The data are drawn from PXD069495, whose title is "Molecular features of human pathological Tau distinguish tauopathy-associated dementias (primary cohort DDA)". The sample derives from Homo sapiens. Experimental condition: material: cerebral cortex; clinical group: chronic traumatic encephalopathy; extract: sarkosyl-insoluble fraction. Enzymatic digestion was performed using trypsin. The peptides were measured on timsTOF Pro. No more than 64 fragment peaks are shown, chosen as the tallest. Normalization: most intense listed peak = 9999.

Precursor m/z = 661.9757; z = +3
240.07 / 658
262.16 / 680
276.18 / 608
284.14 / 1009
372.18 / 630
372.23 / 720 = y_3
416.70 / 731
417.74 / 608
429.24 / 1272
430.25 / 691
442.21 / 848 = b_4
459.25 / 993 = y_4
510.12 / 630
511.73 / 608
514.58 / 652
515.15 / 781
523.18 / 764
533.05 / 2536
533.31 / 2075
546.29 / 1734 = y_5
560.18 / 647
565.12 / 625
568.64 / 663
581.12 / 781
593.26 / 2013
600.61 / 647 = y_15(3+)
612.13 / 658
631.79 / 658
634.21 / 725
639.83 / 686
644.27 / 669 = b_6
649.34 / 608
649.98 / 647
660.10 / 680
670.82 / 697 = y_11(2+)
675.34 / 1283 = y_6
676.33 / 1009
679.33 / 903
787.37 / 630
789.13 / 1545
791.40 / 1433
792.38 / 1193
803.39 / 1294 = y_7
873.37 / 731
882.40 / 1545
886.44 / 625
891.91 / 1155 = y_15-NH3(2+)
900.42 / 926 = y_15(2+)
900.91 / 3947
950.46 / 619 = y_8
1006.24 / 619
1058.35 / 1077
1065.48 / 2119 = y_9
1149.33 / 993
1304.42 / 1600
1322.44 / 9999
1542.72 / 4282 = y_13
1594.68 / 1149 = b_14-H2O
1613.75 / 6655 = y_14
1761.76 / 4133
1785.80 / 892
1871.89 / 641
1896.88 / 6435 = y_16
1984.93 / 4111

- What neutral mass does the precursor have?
  1982.905 Da, the result of (m/z minus 1.00728) times 3.

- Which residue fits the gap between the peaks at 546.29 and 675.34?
  The peaks are 129.05 apart, matching glutamate (E) with residue mass 129.04.

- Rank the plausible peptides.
  SPWASDFKDFQESSPQK (0.99)